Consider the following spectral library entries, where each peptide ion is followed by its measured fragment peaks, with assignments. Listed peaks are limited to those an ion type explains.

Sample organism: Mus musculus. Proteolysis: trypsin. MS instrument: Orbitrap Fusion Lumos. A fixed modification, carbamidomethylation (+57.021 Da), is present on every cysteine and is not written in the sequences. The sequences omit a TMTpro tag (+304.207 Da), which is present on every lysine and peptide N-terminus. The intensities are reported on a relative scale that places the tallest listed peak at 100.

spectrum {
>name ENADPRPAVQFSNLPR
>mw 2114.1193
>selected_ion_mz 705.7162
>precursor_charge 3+
112.09	2 <R-NH3 immonium>
120.08	2 <F immonium>
141.10	2 <int. PA-CO>
169.10	3 <int. PA>
175.12	4 <y1>
254.16	18 <y2-H2O>
255.14	8 <y2-NH3>
272.17	6 <y2>
305.22	4 <cleaved tag>
434.26	4 <b1>
548.31	2 <b2>
564.81	2 <y10(2+)>
586.33	2 <y5>
619.34	2 <b3>
634.35	2 <y11-NH3(2+)>
642.87	2 <y11(2+)>
649.38	3 <int. PRPAVQ>
682.39	2 <y12-H2O(2+)>
682.88	5 <b10-H2O(2+)>
691.39	100 <y12(2+)>
733.39	4 <y6>
734.37	37 <b4>
861.46	4 <y7>
969.52	2 <b6-H2O>
1031.56	2 <y9>
1110.62	4 <y10-H2O>
1111.60	3 <y10-NH3>
1128.62	38 <y10>
}
Reliability: 99%